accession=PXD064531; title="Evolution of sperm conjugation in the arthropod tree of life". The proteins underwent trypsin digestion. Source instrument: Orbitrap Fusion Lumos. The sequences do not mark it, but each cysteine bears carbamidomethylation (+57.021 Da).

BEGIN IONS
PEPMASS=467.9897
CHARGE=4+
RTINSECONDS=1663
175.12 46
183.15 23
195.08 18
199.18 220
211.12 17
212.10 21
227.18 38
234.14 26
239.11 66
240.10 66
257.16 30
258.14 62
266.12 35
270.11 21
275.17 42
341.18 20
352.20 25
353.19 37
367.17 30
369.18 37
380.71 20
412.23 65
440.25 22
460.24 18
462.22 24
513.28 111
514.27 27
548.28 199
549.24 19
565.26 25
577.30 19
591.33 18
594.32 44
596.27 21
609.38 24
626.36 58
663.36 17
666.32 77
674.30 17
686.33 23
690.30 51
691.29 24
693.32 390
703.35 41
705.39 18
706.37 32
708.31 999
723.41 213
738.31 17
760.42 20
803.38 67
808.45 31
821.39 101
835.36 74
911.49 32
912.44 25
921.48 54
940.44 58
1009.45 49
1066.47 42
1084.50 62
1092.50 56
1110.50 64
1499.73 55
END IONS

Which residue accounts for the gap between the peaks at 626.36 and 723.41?
The interval measures 97.05 and matches proline (P), residue mass 97.05.

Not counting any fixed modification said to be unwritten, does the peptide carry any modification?
No, none to report.

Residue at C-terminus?
K, that is, lysine.

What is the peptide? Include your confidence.
* QQLAQDHHSTPLTHQK (confidence 0.99)

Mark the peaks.
275.17 y2, 412.23 y3, 513.28 y4, 626.36 y5, 723.41 y6, 911.49 y8, 1499.73 y13, 821.39 b7, 257.16 y2-H2O, 258.14 y2-NH3, 239.11 b2-H2O, 240.10 b2-NH3, 352.20 b3-H2O, 353.19 b3-NH3, 666.32 b6-H2O, 803.38 b7-H2O, 940.44 b8-H2O, 367.17 int(THQ)